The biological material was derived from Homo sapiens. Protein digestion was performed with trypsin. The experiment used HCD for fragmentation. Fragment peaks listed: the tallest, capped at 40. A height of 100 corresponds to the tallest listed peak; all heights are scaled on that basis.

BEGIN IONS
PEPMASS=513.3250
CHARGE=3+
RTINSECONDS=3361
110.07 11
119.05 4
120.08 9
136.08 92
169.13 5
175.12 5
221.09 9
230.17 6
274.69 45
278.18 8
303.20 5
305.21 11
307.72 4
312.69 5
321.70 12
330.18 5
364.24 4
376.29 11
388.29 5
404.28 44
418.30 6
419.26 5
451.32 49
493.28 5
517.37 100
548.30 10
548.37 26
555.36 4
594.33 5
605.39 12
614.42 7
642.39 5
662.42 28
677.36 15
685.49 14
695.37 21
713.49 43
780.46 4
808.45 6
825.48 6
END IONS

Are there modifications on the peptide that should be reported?
Yes (a TMTpro tag on the N-terminus and a TMTpro tag on K9).

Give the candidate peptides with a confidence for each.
{"(tmtpro)-VLPVYGGPK(tmtpro)": "almost certain"}

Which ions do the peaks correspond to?
136.08 = imm. Y | 221.09 = int(YG) | 274.69 = y2²⁺ | 303.20 = y3²⁺ | 305.21 = whole tag | 376.29 = a1 | 404.28 = b1 | 451.32 = y1 | 517.37 = b2 | 548.37 = y2 | 605.39 = y3 | 614.42 = b3 | 662.42 = y4 | 685.49 = a4 | 713.49 = b4 | 808.45 = y5-NH3 | 825.48 = y5

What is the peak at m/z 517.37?
m/z 517.37 = b2; the first 2 residues (VL), charge 1+.

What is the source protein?
SR-related and CTD-associated factor 8 (SCAF8, Q9UPN6), residues 1106 to 1114.

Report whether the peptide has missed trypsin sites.
Zero.

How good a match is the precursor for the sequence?
The calculated m/z comes out at 513.3248, for an error of +0.4 ppm.